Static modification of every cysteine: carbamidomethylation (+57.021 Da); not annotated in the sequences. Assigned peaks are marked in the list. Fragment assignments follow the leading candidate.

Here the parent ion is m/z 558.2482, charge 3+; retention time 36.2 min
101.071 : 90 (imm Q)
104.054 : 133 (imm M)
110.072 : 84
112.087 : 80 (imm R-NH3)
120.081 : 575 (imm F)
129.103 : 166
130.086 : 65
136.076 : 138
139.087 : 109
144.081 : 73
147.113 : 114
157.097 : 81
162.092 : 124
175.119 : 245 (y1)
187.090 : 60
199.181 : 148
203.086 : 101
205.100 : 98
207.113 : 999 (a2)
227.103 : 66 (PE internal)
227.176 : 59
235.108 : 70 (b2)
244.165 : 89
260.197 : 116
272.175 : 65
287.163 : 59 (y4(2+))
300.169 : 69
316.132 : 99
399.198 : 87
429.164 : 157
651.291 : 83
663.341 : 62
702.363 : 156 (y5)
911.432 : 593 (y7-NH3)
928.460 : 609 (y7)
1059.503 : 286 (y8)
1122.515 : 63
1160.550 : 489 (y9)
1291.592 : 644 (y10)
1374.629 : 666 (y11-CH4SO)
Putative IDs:
- SFM(ox)MTMPEEQNRR [favoured]
- SFMM(ox)TMPEEQNRR [outside chance]
The doubt is over which residue is modified.

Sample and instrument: Digestion protease: trypsin. These spectra were measured on Q Exactive.